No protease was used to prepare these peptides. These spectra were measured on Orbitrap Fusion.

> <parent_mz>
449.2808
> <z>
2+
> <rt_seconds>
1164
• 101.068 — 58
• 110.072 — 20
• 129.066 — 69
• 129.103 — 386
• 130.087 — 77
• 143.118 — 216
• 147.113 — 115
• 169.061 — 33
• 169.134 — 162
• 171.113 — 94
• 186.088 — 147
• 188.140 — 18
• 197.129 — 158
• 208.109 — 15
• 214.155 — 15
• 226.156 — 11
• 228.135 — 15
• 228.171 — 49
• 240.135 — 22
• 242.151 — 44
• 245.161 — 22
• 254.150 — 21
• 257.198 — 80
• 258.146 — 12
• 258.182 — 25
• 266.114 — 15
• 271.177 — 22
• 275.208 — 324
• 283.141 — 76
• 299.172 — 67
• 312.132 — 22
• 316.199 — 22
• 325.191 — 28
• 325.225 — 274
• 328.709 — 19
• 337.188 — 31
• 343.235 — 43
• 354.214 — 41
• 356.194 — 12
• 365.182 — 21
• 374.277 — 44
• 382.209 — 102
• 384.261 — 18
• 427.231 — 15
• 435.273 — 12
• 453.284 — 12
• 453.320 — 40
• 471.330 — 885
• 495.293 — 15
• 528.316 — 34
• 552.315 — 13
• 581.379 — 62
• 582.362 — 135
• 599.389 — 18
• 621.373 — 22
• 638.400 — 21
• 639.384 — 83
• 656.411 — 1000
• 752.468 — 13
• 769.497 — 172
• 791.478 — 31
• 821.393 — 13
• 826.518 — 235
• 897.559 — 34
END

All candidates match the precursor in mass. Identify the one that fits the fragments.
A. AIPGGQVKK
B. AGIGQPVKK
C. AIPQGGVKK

Final answer: B, AGIGQPVKK. The b and y ion matches total 4 for A, 13 for B and 4 for C.

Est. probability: 0.99
Ion assignments: b2 129.07, y1-H2O 129.10, y1-NH3 130.09, int. GI-CO 143.12, y1 147.11, int. PV-CO 169.13, int. GI 171.11, int. GQ 186.09, int. PV 197.13, a3 214.16, int. GIG 228.14, int. VK 228.17, b3 242.15, y2-H2O 257.20, y2-NH3 258.18, a4 271.18, y2 275.21, int. GQP 283.14, b4 299.17, int. PVK 325.23, y6^2 328.71, int. GIGQ 356.19, y3 374.28, int. GQPV 382.21, b5 427.23, int. QPVK 453.28, y4-H2O 453.32, y4 471.33, y5-NH3 582.36, y5 599.39, y6-NH3 639.38, y6 656.41, y7-NH3 752.47, y7 769.50, y8 826.52, parent 897.56